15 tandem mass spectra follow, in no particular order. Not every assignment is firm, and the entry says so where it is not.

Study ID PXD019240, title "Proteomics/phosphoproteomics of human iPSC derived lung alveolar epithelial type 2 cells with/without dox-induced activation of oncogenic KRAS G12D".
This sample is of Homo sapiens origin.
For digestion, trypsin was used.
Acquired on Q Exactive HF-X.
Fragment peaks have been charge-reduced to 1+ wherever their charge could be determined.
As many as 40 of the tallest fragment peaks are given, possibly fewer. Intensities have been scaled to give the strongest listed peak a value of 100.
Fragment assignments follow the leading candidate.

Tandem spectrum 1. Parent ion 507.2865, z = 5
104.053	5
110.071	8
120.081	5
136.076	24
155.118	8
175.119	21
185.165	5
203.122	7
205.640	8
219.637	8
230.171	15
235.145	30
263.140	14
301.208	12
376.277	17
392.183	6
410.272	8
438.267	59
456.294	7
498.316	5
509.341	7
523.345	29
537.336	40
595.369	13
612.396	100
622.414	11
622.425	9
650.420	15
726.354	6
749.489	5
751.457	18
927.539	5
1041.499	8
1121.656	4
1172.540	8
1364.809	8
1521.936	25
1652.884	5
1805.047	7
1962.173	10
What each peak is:
104.053 M immonium
110.071 H immonium
175.119 y1
219.637 b2²⁺
230.171 intact tag
301.208 b1
410.272 a2
438.267 b2
498.316 y4-NH3
509.341 a3
537.336 b3
595.369 y5-NH3
612.396 y5
622.425 a4
650.420 b4
749.489 b5
927.539 y8
1652.884 y15
Candidate sequences:
1) (+229.16)-AHVIVMAATNRPN(+0.98)SIDPALRR: 45%
2) (+229.16)-AHVIVMAATN(+0.98)RPNSIDPALRR: 35%
3) none of these: 20%
These differ only in where the modification sits.
Species: Homo sapiens; Observed mass: 2531.396 Da

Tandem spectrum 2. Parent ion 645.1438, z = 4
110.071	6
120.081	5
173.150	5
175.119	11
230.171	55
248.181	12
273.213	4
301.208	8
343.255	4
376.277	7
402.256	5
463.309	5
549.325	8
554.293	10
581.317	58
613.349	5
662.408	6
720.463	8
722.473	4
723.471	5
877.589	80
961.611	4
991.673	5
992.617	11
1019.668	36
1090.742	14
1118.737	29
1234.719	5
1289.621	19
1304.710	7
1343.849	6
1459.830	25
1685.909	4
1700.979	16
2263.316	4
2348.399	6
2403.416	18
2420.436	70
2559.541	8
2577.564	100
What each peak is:
120.081 F immonium
230.171 intact tag
273.213 a1
301.208 b1
376.277 y1
402.256 b2
463.309 y2
549.325 b3
662.408 b4
877.589 y4
991.673 a5
992.617 y5
1019.668 b5
1090.742 a6
1118.737 b6
1234.719 y7
1343.849 b8
1459.830 y9
1700.979 b11
2577.564 precursor
Candidate sequences:
1) (+229.16)-ATFIK(+229.16)VPQNQN(+0.98)GK(+229.16)SK(+229.16): 99%
Calculated mass: 2576.5461 Da; Precursor mass error: -0.0 ppm; Intensity explained: 61%; Species: Homo sapiens; Observed mass: 2576.546 Da; Residues the ladder does not order: P7-Q8, N9-Q10, G12-K13

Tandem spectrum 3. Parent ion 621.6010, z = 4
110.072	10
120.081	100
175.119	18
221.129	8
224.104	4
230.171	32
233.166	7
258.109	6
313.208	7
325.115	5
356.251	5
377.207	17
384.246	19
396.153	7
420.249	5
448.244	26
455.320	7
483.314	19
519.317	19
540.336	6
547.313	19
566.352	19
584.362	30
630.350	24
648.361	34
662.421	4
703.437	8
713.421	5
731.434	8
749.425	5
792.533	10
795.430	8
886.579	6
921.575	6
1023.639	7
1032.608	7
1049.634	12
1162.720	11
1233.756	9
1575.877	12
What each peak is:
120.081 F immonium
175.119 y1
230.171 intact tag
258.109 QE internal
377.207 b1
384.246 b2-CH4SO
420.249 a2
448.244 b2
483.314 b3-CH4SO
519.317 a3
547.313 b3
584.362 b4-CH4SO
630.350 b4-H2O
648.361 b4
662.421 y3-NH3
731.434 b5-CH4SO
792.533 y4
795.430 b5
921.575 y5
1032.608 y6-NH3
1049.634 y6
1162.720 y7
1233.756 y8
1575.877 y12
Candidate sequences:
1) (+229.16)-M(+15.99)AVTFIGN(-17.03)STAIQELFK(+229.16)R: 70%
2) none of these: 30%
Observed mass: 2482.375 Da

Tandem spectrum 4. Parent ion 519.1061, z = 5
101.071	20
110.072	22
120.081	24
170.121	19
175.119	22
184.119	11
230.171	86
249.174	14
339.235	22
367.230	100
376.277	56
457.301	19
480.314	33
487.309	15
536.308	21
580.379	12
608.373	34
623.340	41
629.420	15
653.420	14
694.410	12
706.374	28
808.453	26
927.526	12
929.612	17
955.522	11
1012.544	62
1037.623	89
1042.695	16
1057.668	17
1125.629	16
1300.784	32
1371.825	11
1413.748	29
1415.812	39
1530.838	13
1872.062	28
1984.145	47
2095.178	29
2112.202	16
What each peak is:
101.071 Q immonium
110.072 H immonium
175.119 y1
184.119 b1²⁺
230.171 intact tag
339.235 a1
367.230 b1
480.314 b2
580.379 a3
608.373 b3
927.526 y14-NH3²⁺
929.612 y6
1042.695 y7
1300.784 y9
1415.812 y10
1530.838 y11
1984.145 y15
2095.178 y16-NH3
2112.202 y16
Candidate sequences:
1) (+229.16)-HLQLAIRN(+0.98)DEELNK(+229.16)LLGR: 95%
Calculated mass: 2590.4961 Da; Precursor mass error: -0.8 ppm; Intensity explained: 51%; Observed mass: 2590.494 Da; Residues the ladder does not order: L4-R7, N13-G17

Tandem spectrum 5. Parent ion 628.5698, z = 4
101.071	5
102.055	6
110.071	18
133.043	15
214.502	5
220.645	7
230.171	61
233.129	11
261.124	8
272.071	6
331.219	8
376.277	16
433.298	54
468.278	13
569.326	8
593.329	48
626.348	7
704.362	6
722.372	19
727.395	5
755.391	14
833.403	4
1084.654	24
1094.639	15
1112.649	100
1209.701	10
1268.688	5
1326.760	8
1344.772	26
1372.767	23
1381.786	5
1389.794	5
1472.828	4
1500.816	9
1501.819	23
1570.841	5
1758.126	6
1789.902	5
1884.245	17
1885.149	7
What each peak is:
101.071 Q immonium
102.055 E immonium
110.071 H immonium
133.043 C(cam) immonium
230.171 intact tag
233.129 PY-CO internal
261.124 PY internal
331.219 b1
376.277 y1
433.298 y2
468.278 b2
569.326 b3
593.329 y3
626.348 b4
704.362 y4-H2O
722.372 y4
727.395 a5
755.391 b5
833.403 y5-NH3
1084.654 a6
1094.639 b6-H2O
1112.649 b6
1209.701 b7
1344.772 a8
1372.767 b8
1501.819 b9
1789.902 b11
Candidate sequences:
1) (+229.16)-THTGEK(+229.16)PYEC(+57.02)QEC(+57.02)GK(+229.16): 85%
2) none of these: 15%
Calculated mass: 2510.2502 Da; Precursor mass error: -0.1 ppm; Intensity explained: 86%; Observed mass: 2510.250 Da; Residues the ladder does not order: C10-Q11

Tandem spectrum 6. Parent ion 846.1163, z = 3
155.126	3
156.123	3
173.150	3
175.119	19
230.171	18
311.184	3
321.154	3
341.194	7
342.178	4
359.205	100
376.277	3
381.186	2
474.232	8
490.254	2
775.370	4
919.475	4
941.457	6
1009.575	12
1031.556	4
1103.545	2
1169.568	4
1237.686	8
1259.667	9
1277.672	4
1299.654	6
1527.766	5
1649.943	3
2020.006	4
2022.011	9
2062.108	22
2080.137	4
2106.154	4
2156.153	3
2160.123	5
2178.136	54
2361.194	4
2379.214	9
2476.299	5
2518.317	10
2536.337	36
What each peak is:
175.119 y1
230.171 intact tag
341.194 y3-H2O
342.178 y3-NH3
359.205 y3
474.232 y4
1009.575 b5
1259.667 b7
1277.672 y9
1527.766 y11
2160.123 b13-H2O
2178.136 b13
2536.337 precursor
Candidate sequences:
1) (+229.16)-SGK(+229.16)YDLDFK(+229.16)SPDDPSR + a sodium ion in place of a proton (+21.982 Da) (site open): 40%
2) none of these: 60%
Observed mass: 2535.327 Da

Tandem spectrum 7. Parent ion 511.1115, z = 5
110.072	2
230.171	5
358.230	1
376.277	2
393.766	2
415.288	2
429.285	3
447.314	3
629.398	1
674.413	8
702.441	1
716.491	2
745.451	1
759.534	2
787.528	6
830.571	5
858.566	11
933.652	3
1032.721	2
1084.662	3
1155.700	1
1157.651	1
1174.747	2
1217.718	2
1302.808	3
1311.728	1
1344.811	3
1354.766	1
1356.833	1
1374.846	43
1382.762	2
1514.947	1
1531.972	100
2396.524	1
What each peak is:
110.072 H immonium
230.171 intact tag
376.277 y1
933.652 y4
1032.721 y5
1155.700 y15²⁺
1157.651 b9
1311.728 b11
1354.766 a12
1382.762 b12
Candidate sequences:
1) AVAREESGK(+229.16)PGAHVTVK(+229.16)K(+229.16): 90%
Calculated mass: 2550.5214 Da; Precursor mass error: -0.1 ppm; Intensity explained: 9%; Species: Homo sapiens; Observed mass: 2550.521 Da; Residues the ladder does not order: A1-A3, R4-K9, P10-G11, T15-K17

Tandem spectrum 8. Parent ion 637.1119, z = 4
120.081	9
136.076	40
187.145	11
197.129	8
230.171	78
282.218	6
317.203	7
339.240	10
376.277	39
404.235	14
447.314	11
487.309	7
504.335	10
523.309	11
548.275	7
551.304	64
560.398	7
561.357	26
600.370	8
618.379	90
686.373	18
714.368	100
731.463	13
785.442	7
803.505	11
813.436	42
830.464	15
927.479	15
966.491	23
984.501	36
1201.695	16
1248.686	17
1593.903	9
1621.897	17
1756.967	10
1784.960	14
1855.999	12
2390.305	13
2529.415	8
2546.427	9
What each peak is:
120.081 F immonium
136.076 Y immonium
230.171 intact tag
317.203 b1
404.235 b2
523.309 a3
551.304 b3
600.370 GGQK(+229.16) internal
686.373 a4
714.368 b4
785.442 a5
813.436 b5
927.479 b6
966.491 b7-H2O
984.501 b7
Candidate sequences:
1) (+229.16)-SSFYVNGLTLGGQK(+229.16)C(+57.02)SVIR as its M+1 isotope: 75%
2) none of these: 25%
Observed mass: 2544.418 Da (M+1 peak)

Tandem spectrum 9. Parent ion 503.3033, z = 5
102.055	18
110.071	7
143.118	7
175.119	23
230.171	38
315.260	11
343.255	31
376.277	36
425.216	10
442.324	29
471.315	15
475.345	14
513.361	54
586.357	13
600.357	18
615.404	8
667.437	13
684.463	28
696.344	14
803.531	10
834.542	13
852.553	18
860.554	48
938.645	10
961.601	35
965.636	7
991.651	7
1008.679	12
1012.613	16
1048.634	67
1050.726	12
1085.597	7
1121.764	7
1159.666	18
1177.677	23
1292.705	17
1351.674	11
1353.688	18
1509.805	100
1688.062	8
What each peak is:
102.055 E immonium
175.119 y1
230.171 intact tag
803.531 y5
834.542 b7-H2O
852.553 b7
860.554 y6
961.601 y7
965.636 b8
1048.634 y8
1159.666 y9-H2O
1177.677 y9
1292.705 y10
Candidate sequences:
1) IVAPGK(+229.16)GILAADESTGSIAK(+229.16)R: 90%
Calculated mass: 2511.4790 Da; Precursor mass error: +0.4 ppm; Intensity explained: 39%; Species: Homo sapiens; Observed mass: 2511.480 Da; Residues the ladder does not order: I1-G7, L9-A11, S17-K20

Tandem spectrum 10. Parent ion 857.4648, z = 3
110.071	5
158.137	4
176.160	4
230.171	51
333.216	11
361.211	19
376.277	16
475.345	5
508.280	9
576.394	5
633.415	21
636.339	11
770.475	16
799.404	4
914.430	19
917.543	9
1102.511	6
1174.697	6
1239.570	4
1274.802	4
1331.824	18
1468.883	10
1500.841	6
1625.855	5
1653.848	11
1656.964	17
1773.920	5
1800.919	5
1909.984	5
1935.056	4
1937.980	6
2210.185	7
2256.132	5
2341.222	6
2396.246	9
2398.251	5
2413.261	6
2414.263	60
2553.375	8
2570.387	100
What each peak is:
110.071 H immonium
230.171 intact tag
333.216 a1
361.211 b1
376.277 y1
475.345 y2
508.280 b2
576.394 y3
633.415 y4
636.339 b3
770.475 y5
799.404 b4
914.430 b5
917.543 y6
1102.511 b7
1239.570 b8
1274.802 y7
1331.824 y8
1468.883 y9
1625.855 a10
1653.848 b10
1656.964 y11
1800.919 b11
1909.984 a12
1935.056 y13
1937.980 b12
2210.185 y15
2570.387 precursor
Candidate sequences:
1) (+229.16)-MFQYDSTHGK(+229.16)FHGTVK(+229.16): 99%
Calculated mass: 2569.3720 Da; Precursor mass error: +0.2 ppm; Intensity explained: 77%; Species: Homo sapiens; Observed mass: 2569.373 Da; Residues the ladder does not order: S6-T7

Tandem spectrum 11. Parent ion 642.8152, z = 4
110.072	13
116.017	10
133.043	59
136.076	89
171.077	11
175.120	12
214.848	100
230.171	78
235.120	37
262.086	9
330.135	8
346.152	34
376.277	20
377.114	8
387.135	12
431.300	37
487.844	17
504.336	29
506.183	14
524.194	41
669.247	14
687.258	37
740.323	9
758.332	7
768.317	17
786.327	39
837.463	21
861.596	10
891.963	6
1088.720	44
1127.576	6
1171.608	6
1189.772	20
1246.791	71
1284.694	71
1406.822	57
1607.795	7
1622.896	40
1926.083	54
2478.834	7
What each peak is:
110.072 H immonium
133.043 C(cam) immonium
136.076 Y immonium
230.171 intact tag
235.120 b2
262.086 C(+57.02)T internal
346.152 b3-H2O
376.277 y1
377.114 C(+57.02)TD internal
387.135 PEC(+57.02) internal
431.300 y3²⁺
487.844 y4²⁺
504.336 y2
506.183 b4-H2O
524.194 b4
669.247 b5-H2O
687.258 b5
758.332 a6
768.317 b6-H2O
786.327 b6
861.596 y3
891.963 y11²⁺
1088.720 y5
1189.772 y6
1246.791 y7
1406.822 y8
1622.896 y10
Candidate sequences:
1) HPEC(+57.02)YVC(+57.02)TDC(+57.02)GTNLK(+229.16)QK(+229.16): 99%
Calculated mass: 2567.2336 Da; Precursor mass error: -0.8 ppm; Intensity explained: 73%; Species: Homo sapiens; Observed mass: 2567.232 Da; Residues the ladder does not order: H1-P2, E3-C4, T8-D9

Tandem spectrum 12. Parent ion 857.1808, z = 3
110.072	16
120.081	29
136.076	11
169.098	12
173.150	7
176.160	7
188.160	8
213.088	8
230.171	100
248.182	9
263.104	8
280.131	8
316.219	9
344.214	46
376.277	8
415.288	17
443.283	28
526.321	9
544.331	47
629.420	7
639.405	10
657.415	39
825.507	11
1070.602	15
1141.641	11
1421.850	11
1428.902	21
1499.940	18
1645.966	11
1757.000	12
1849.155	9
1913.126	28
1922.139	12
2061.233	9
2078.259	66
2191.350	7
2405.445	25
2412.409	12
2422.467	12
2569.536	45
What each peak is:
120.081 F immonium
169.098 PA internal
213.088 PD internal
230.171 intact tag
263.104 y2-NH3
280.131 y2
316.219 a1
344.214 b1
415.288 a2
443.283 b2
526.321 b3-H2O
544.331 b3
629.420 a4
639.405 b4-H2O
657.415 b4
825.507 b6
1070.602 y9
1141.641 y10
1428.902 b9
1499.940 b10
1645.966 y12
1849.155 b13-NH3
1913.126 y15
2061.233 b15-NH3
2078.259 b15
2191.350 b16
2569.536 precursor
Candidate sequences:
1) (+229.16)-NVTLPAVFK(+229.16)APIRPDIVNF: 99%
Calculated mass: 2568.5198 Da; Precursor mass error: +0.3 ppm; Intensity explained: 81%; Species: Homo sapiens; Observed mass: 2568.521 Da; Residues the ladder does not order: P5-A6, F8-K9, P11-D15, N18-F19

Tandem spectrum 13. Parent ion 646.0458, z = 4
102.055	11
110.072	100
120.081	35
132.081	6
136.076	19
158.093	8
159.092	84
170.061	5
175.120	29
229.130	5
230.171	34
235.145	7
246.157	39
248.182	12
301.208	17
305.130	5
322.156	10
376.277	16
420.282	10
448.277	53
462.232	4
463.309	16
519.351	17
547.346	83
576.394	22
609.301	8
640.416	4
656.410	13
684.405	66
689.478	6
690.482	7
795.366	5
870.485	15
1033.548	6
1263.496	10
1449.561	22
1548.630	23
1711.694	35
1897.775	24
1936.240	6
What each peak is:
102.055 E immonium
110.072 H immonium
120.081 F immonium
136.076 Y immonium
158.093 y1-NH3
159.092 W immonium
175.120 y1
229.130 y2-NH3
230.171 intact tag
246.157 y2
301.208 b1
420.282 a2
448.277 b2
462.232 y4
519.351 a3
547.346 b3
609.301 y5
656.410 a4
684.405 b4
795.366 y7
870.485 b5
1033.548 b6
1263.496 y11
1449.561 y13
1548.630 y14
1711.694 y15
1897.775 y16
Candidate sequences:
1) (+229.16)-AFVHWYVGEGMEEGEFSEAR with a sodium ion in place of a proton (+21.982 Da); the site is not settled: 90%
Observed mass: 2580.154 Da

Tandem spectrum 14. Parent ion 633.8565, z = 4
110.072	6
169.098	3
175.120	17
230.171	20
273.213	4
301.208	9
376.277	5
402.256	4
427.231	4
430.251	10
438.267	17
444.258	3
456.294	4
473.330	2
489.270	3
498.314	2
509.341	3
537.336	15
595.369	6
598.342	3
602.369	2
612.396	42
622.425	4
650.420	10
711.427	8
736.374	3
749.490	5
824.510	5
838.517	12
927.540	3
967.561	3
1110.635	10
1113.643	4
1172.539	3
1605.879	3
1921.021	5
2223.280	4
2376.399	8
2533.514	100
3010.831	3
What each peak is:
110.072 H immonium
175.120 y1
230.171 intact tag
273.213 a1
301.208 b1
438.267 b2
498.314 y4-NH3
509.341 a3
537.336 b3
595.369 y5-NH3
612.396 y5
622.425 a4
650.420 b4
749.490 b5
927.540 y8
1605.879 b13
1921.021 b16
Candidate sequences:
1) (+229.16)-AHVIVMAATNRPN(+0.98)SIDPALRR: 45%
2) (+229.16)-AHVIVMAATN(+0.98)RPNSIDPALRR: 40%
3) none of these: 15%
These differ only in where the modification sits.
Species: Homo sapiens; Observed mass: 2531.397 Da

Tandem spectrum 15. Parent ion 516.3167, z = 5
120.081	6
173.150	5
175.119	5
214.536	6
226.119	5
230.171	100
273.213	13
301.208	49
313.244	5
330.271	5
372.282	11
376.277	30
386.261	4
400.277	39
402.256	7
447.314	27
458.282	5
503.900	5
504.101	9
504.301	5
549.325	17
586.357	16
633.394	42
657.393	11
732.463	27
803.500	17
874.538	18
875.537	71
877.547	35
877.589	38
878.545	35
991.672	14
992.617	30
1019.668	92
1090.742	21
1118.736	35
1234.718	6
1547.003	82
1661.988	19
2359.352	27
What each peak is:
120.081 F immonium
230.171 intact tag
273.213 a1
301.208 b1
376.277 y1
402.256 b2
549.325 b3
877.589 y4
991.672 a5
992.617 y5
1019.668 b5
1090.742 a6
1118.736 b6
1234.718 y7
Candidate sequences:
1) (+229.16)-ATFIK(+229.16)VPQNQN(+0.98)GK(+229.16)SK(+229.16): 98%
Calculated mass: 2576.5461 Da; Precursor mass error: +0.4 ppm; Intensity explained: 46%; Species: Homo sapiens; Observed mass: 2576.547 Da; Residues the ladder does not order: I4-K5, P7-Q8, N9-Q10, G12-S14